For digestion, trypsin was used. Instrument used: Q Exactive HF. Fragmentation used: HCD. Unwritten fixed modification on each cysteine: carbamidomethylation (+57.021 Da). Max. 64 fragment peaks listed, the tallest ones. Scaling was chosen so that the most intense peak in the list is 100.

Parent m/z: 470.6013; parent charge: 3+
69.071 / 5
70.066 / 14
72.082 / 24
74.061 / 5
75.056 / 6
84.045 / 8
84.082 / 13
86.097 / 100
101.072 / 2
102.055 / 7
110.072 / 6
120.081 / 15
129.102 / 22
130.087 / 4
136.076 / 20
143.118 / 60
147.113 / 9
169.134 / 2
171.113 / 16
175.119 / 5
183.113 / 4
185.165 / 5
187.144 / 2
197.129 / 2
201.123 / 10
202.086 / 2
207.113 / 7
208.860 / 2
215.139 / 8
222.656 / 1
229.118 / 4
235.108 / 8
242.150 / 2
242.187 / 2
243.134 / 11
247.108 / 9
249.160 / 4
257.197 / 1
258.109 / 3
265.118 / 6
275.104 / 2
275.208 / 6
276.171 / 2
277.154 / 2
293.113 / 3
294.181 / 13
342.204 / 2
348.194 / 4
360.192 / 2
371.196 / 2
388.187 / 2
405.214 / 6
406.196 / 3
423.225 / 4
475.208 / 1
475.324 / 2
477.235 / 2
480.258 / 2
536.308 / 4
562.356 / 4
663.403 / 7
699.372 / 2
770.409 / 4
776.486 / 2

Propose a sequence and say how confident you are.
1. EYIEVITSSIKK: 0.99

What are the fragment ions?
mz,ion
147.113,y1
74.061,y1²⁺
275.208,y2
475.324,y4
562.356,y5
663.403,y6
776.486,y7
293.113,b2
406.196,b3
129.102,y1-H2O
130.087,y1-NH3
257.197,y2-H2O
275.104,b2-H2O
388.187,b3-H2O
102.055,a1
265.118,a2
342.204,int(IEV)
72.082,immonium V
84.045,immonium E-H2O
84.082,immonium K-NH3
86.097,immonium L/I
136.076,immonium Y
Likely co-fragmented peptide: GIAYIEFK/2 at m/z 470.76, with b2 171.113, b3 242.150, y2 294.181, b4 405.214, y3 423.225, y4 536.308, y5 699.372, y6 770.409